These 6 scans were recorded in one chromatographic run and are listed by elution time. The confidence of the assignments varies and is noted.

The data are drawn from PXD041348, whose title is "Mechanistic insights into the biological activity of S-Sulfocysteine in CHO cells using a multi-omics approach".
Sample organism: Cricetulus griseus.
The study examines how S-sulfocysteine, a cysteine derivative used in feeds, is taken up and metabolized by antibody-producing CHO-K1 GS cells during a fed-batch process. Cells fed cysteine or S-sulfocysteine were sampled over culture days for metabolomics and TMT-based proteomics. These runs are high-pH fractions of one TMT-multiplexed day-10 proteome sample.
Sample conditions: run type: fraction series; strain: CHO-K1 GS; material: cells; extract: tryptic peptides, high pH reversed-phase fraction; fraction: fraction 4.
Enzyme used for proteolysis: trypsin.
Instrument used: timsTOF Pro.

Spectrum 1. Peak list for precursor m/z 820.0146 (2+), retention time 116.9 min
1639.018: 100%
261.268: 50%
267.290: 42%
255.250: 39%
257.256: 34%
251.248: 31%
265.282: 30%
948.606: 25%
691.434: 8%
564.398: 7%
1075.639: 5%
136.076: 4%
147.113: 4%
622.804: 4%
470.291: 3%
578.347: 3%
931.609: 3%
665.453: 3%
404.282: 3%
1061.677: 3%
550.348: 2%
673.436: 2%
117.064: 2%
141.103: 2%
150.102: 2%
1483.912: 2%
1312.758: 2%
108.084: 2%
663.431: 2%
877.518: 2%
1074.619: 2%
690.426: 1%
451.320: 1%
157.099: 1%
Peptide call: [TMTpro]-VSSLPSVTLK[TMTpro] (prob. 0.90)
Chemical formula: C62[13C]14H133N13[15N]4O21
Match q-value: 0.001
From protein: Cathepsin D (Ctsd, G3I4W7)
Protein's organism: Cricetulus griseus
Assignments: 451.320 -> y1, 564.398 -> y2, 665.453 -> y3, 948.606 -> y6, 1061.677 -> y7, 404.282 -> b1, 578.347 -> b3, 691.434 -> b4, 1075.639 -> b8, 550.348 -> a3

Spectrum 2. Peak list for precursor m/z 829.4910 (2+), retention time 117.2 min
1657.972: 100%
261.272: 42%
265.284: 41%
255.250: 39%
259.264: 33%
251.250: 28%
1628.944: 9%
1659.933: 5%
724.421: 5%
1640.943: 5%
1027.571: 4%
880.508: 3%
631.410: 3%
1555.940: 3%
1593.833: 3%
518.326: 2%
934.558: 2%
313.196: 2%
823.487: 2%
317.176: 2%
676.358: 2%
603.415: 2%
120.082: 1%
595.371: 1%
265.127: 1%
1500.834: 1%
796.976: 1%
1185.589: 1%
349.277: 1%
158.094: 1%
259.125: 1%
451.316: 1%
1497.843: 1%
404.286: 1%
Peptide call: [TMTpro]-VNIFGVESGK[TMTpro] (prob. 0.90)
Chemical formula: C63[13C]14H126N14[15N]4O21
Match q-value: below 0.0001
Assignments: 451.316 -> y1, 595.371 -> y3, 724.421 -> y4, 823.487 -> y5, 880.508 -> y6, 1027.571 -> y7, 404.286 -> b1, 518.326 -> b2, 631.410 -> b3, 934.558 -> b6, 603.415 -> a3, 1657.972 -> precursor, 120.082 -> Imm-F

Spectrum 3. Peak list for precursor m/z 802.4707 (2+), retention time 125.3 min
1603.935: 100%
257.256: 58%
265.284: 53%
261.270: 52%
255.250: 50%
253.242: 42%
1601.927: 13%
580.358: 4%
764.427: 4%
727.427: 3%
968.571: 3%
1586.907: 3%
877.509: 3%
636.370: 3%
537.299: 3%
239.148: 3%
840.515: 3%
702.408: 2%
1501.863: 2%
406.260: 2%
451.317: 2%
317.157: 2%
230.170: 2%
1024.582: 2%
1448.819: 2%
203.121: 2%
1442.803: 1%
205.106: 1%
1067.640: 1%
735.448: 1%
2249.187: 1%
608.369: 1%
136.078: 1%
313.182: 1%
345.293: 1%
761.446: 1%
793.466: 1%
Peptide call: [TMTpro]-TMVQLFEK[TMTpro] (prob. 0.90)
Chemical formula: C61[13C]14H124N12[15N]4O19S
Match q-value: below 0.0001
From protein: Signal recognition particle receptor subunit alpha (Srpra, G3HFJ5)
Protein's organism: Cricetulus griseus
Assignments: 451.317 -> y1, 580.358 -> y2, 727.427 -> y3, 840.515 -> y4, 968.571 -> y5, 1067.640 -> y6, 406.260 -> b1, 537.299 -> b2, 636.370 -> b3, 764.427 -> b4, 877.509 -> b5, 1024.582 -> b6, 608.369 -> a3, 793.466 -> precursor-H2O++, 1603.935 -> precursor

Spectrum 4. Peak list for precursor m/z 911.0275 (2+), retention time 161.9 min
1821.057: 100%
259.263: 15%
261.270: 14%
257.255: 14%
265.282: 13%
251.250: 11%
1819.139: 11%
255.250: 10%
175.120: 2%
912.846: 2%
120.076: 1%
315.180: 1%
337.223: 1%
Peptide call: [TMTpro]-MGVITASGLAGLLSAR (prob. 0.60)
Assignments: 175.120 -> y1, 315.180 -> y3-H2O, 1821.057 -> precursor

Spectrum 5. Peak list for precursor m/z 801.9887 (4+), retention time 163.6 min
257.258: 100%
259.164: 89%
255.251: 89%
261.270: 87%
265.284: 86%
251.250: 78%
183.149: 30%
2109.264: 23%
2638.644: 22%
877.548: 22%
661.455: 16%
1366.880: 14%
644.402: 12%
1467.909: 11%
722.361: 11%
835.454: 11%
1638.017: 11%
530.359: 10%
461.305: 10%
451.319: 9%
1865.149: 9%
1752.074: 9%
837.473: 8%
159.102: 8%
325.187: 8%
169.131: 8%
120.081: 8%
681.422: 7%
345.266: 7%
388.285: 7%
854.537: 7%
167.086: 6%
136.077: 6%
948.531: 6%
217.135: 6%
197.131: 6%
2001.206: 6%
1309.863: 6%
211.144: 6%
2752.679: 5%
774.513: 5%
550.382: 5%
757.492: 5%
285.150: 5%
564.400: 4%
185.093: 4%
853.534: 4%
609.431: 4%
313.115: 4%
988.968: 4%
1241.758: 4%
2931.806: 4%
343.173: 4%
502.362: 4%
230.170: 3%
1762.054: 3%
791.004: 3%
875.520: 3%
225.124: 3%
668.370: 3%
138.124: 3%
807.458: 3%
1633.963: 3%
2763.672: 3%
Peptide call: [Acetyl]-SLPLNPK[TMTpro]PFLNGLTGK[TMTpro]PVMVK[TMTpro] (prob. 0.99)
Chemical formula: C131[13C]21H253N29[15N]6O36S
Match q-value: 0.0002
From protein: Small nuclear ribonucleoprotein F (Snrpf, A0A8C2QJJ1)
Protein's organism: Cricetulus griseus
Assignments: 451.319 -> y1, 550.382 -> y2, 681.422 -> y3, 877.548 -> y5, 1309.863 -> y6, 1366.880 -> y7, 1467.909 -> y8, 791.004 -> y9++, 1638.017 -> y10, 1752.074 -> y11, 1865.149 -> y12, 2109.264 -> y14, 2638.644 -> y16, 2752.679 -> y17, 948.531 -> b15++, 225.124 -> b2-H2O, 120.081 -> Imm-F

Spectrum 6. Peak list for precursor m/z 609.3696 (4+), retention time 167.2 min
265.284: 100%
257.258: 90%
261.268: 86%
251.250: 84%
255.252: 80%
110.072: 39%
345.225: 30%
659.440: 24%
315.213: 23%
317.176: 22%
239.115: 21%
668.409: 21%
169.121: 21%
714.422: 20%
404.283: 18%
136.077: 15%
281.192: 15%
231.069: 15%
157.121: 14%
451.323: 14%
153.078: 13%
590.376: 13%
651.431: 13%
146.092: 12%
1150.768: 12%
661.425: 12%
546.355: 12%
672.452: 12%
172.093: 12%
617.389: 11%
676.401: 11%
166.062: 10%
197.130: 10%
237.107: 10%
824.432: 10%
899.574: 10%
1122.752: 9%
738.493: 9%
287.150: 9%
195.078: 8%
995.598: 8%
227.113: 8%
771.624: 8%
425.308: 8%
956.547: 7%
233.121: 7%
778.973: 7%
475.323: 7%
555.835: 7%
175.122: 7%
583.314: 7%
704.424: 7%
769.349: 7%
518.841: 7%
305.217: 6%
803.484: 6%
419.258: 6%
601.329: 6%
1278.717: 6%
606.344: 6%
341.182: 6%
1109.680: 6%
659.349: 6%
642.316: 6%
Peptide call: [TMTpro]-QIIQQNPSLLPALLQQIGR (prob. 0.90)
Chemical formula: C103[13C]7H189N29[15N]2O30
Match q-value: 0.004
From protein: UV excision repair protein RAD23 (Rad23b, A0A8C2LWD6)
Protein's organism: Cricetulus griseus
Assignments: 175.122 -> y1, 345.225 -> y3, 714.422 -> y6, 995.598 -> y9, 546.355 -> b2, 659.440 -> b3